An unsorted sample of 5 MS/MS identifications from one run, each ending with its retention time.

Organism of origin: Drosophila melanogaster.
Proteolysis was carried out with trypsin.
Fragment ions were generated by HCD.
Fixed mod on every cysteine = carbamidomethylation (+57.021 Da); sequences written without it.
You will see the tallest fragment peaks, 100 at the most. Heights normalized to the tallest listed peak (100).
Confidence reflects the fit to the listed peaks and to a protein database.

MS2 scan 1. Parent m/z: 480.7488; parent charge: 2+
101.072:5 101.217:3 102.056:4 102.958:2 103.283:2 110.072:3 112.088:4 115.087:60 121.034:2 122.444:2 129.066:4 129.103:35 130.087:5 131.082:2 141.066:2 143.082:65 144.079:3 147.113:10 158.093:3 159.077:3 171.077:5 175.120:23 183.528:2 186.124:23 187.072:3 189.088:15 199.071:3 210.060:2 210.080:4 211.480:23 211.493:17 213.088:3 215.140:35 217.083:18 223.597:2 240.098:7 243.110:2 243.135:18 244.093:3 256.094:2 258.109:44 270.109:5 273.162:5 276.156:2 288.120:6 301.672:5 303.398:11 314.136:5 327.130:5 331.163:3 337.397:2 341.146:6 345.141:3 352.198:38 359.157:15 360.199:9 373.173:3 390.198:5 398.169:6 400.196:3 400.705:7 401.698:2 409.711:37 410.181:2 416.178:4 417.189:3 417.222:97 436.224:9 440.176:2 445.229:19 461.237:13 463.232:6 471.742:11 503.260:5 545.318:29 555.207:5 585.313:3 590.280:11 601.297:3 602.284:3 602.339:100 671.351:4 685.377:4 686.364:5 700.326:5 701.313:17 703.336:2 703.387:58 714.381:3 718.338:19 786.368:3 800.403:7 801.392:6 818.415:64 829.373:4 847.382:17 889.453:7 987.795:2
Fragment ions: y1 +R 175.12, y3 +GQ 360.20, y4 +G 417.22, y5 +K 545.32, y5++ 273.16, y6 +G 602.34, y6++ 301.67, y7 +T 703.39, y7++ 352.20, y8 +D 818.42, y8++ 409.71, y9 +A 889.45, y9++ 445.23, b2 +AA 143.08, b3 +D 258.11, b4 +T 359.16, b5 +G 416.18, b7 +KG 601.30, y1-NH3 158.09, y4-NH3 400.20, y6-NH3 585.31, y7-H2O 685.38, y7-NH3 686.36, y8-H2O 800.40, y8-NH3 801.39, y8-H2O++ 400.71, y9-H2O++ 436.22, b3-H2O 240.10, b4-H2O 341.15, b5-H2O 398.17, a2 115.09, a4 331.16, precursor-H2O++ 471.74, internal TG-CO 131.08, internal TG-H2O 141.07, internal TG 159.08, internal GK 186.12, internal AD 187.07, internal DT-CO 189.09, internal DT-H2O 199.07, internal DT 217.08, internal GGQ 243.11, internal ADT-H2O 270.11, internal ADT 288.12, internal ADTG 345.14, imm. Q 101.07, imm. R-NH3 112.09
Rank 1: AADTGKGGQR
Certainty: 0.99
RT: 34.5 min

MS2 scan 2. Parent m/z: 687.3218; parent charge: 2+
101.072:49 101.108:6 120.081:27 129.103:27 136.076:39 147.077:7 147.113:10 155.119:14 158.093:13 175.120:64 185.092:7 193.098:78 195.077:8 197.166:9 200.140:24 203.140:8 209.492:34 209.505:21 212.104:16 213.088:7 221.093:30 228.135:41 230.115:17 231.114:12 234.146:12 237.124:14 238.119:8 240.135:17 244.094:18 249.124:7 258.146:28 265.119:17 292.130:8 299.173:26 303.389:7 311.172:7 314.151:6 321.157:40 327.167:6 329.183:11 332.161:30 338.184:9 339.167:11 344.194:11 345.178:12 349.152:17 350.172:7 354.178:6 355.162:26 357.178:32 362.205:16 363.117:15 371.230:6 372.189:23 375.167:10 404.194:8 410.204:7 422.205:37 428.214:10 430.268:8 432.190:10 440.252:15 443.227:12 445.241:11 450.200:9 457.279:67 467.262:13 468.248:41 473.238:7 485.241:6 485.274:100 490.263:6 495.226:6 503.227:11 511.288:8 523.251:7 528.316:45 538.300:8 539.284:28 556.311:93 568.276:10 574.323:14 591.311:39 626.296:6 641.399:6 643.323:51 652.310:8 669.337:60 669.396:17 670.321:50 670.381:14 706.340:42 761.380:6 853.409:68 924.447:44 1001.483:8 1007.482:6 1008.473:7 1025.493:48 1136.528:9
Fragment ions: y1 +K 147.11, y2 +S 234.15, y3 +Q 362.21, y4 +Q 490.26, y5 +T 591.31, y6 +D 706.34, y7 +F 853.41, y8 +A 924.45, y9 +T 1025.49, b2 +GY 221.09, b3 +Q 349.15, b4 +T 450.20, y1-H2O 129.10, y3-H2O 344.19, y3-NH3 345.18, y4-NH3 473.24, y9-H2O 1007.48, y9-NH3 1008.47, y10-NH3 1136.53, y10-H2O++ 568.28, b4-H2O 432.19, b5-H2O 503.23, a2 193.10, a3 321.16, a4 422.21, imm. Q 101.07, imm. K 101.11, imm. F 120.08, imm. Y 136.08
Rank 1: GYQTAFDTQQSK
Certainty: 0.99
RT: 65.7 min

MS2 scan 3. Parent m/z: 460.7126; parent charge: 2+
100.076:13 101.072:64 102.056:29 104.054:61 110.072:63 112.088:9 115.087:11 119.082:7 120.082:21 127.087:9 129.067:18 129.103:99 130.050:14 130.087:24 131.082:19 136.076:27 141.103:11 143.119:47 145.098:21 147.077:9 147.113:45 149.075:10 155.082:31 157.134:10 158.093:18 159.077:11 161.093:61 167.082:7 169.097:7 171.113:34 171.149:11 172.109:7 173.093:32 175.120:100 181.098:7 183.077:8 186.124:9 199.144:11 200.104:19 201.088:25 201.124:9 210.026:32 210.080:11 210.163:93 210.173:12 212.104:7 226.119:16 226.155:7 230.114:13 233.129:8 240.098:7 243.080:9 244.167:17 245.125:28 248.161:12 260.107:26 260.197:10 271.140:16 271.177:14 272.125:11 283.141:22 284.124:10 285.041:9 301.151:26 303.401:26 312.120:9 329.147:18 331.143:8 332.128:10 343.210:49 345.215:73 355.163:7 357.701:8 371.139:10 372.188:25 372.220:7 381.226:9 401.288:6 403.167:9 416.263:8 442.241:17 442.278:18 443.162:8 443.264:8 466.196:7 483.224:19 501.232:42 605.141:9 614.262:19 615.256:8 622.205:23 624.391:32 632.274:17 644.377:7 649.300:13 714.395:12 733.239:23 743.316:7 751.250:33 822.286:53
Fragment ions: y2 +AA 161.09, b2 +AT 173.09, b3 +Q 301.15, b4 +A 372.19, b5 +E 501.23, b6 +M 632.27, y3-H2O 271.14, y3-NH3 272.13, y4-NH3 403.17, b2-H2O 155.08, b3-H2O 283.14, b3-NH3 284.12, b4-NH3 355.16, b5-H2O 483.22, b6-H2O 614.26, a2 145.10, internal QAE 329.15, internal MQA 331.14, internal AEM 332.13, imm. Q 101.07, imm. E 102.06, imm. M 104.05
Rank 1: ATQAEMQAA
Certainty: 0.99
RT: 48.7 min

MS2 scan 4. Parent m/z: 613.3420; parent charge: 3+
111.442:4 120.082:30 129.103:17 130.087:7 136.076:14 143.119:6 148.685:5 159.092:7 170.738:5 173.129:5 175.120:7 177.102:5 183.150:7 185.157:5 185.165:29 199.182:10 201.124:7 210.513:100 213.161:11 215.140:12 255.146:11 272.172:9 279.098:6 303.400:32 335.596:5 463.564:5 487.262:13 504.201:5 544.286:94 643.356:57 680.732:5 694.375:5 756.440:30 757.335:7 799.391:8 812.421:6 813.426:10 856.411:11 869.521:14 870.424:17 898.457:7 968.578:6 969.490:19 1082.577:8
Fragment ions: y1 +R 175.12, y2 +P 272.17, y4 +TN 487.26, y5 +G 544.29, y6 +V 643.36, y7 +L 756.44, y8 +L 869.52, b8 799.39, b9 +A 870.42, b10 +V 969.49, b11 +L 1082.58, y2-NH3 255.15, internal VL-CO 185.17, internal VL 213.16
Rank 1: IAGLEEADAVLLVGTNPR
Certainty: 0.99
RT: 129.6 min

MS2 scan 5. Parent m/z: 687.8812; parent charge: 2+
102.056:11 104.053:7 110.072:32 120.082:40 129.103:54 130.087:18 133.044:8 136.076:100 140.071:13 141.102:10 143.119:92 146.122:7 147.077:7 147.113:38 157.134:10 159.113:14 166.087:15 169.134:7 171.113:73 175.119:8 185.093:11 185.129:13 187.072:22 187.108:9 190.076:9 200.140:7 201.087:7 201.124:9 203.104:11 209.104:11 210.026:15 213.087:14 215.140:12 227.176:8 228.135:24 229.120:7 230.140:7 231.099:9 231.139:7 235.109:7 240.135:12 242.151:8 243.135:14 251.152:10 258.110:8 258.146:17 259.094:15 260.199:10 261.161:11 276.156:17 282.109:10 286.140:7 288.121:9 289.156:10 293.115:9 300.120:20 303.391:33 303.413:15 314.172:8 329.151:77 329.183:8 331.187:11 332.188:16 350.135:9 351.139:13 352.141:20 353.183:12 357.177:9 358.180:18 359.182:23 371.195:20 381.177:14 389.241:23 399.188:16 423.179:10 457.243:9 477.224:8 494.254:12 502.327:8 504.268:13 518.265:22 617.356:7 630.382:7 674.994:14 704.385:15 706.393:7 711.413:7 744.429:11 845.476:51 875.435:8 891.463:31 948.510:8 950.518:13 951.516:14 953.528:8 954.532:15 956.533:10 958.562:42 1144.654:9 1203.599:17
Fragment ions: y1 +K 147.11, y2 +E 276.16, y3 +L 389.24, y4 +L 502.33, y5 +Q 630.38, y6 +N 744.43, y7 +T 845.48, y8 +I 958.56, y10 +SV 1144.65, b2 +ET 231.10, y1-H2O 129.10, y1-NH3 130.09, y2-H2O 258.15, b2-H2O 213.09, b3-H2O 300.12, b4-H2O 399.19, a1 102.06, a2 203.10
Rank 1: ETSVITNQLLEK
Certainty: 0.99
RT: 92.4 min